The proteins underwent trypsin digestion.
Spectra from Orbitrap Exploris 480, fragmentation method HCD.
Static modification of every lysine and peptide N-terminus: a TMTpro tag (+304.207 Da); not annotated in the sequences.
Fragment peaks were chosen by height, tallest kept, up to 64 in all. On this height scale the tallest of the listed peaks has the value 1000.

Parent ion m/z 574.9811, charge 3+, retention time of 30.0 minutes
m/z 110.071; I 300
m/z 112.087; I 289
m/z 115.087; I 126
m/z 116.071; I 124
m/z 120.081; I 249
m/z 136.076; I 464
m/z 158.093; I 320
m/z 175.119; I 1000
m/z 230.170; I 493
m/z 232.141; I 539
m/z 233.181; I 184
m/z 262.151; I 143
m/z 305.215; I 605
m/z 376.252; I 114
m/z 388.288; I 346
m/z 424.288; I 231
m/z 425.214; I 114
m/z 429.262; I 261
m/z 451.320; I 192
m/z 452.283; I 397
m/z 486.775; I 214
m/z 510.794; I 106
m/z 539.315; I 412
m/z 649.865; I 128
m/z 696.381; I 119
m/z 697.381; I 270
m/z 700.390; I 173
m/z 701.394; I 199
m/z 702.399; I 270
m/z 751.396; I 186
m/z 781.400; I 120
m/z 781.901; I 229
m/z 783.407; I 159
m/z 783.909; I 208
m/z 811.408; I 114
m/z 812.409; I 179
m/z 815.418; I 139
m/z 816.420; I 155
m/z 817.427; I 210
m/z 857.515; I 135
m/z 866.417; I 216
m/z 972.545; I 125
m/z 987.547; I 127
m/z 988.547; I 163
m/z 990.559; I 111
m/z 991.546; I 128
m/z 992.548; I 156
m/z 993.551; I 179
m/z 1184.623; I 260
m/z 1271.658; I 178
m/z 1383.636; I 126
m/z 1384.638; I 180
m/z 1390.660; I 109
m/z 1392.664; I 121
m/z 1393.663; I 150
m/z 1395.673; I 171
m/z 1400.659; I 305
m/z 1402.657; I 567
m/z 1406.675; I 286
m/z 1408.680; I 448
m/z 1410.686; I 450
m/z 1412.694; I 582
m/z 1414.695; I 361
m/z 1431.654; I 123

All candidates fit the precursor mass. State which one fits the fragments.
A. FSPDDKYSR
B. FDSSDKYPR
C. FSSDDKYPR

A, i.e. FSPDDKYSR.

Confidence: 99%
Ions assigned: {"imm. R-17": 112.087, "imm. F": 120.081, "imm. Y": 136.076, "y1-17": 158.093, "y1": 175.119, "y2": 262.151, "whole tag": 305.215, "a1": 424.288, "y3": 425.214, "y4^2": 429.262, "b1": 452.283, "y5^2": 486.775, "b2": 539.315, "b6^2": 649.865, "b4": 751.396, "y4": 857.515, "b5": 866.417, "y5": 972.545, "y7": 1184.623, "y8": 1271.658}